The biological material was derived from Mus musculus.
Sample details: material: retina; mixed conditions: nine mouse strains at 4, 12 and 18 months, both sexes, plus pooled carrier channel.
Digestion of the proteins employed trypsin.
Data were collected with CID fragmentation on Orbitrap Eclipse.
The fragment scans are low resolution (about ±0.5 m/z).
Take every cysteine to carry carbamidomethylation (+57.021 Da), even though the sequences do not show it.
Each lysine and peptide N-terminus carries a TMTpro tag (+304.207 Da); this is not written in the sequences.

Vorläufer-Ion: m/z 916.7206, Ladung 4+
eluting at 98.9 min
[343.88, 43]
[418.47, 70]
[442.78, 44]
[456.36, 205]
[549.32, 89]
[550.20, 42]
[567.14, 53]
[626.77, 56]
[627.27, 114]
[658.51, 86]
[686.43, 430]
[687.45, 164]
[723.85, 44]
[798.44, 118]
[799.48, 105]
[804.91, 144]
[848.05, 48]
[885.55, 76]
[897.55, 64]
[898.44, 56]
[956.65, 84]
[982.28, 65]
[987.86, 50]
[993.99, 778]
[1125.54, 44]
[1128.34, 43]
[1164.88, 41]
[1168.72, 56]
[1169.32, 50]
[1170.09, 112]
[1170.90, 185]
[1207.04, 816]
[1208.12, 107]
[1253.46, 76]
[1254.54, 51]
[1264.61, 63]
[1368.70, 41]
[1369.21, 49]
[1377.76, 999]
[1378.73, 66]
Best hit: LMHPQPEDPAKESVQDENLVFEEFAR
Posterior probability: 90%
Mods: only the fixed ones; Formula: C150[13C]14H253N37[15N]4O51S; Monoisotopic mass: 3662.8536 Da; Matched intensity: 58%; Bond coverage: 9 of 25; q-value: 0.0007; Protein's organism: Mus musculus; Neutral mass: 3662.853 Da; Stretches of unproven order: P4-Q5, P6-D8, P9-Q15, E17-L19, F21-R26
Marked peaks: y7 at 897.55, y10 at 1253.46, y11 at 1368.70, y18²⁺ at 1207.04, y23³⁺ at 993.99, b1 at 418.47, b2 at 549.32, b3 at 686.43, b3²⁺ at 343.88, b5²⁺ at 456.36, b8²⁺ at 626.77, b20³⁺ at 956.65, a3 at 658.51, y6 or y13²⁺ at 798.44, y18³⁺ or b16³⁺ at 804.91, b2 isotope at 550.20, b3 isotope at 687.45, y10 isotope at 1254.54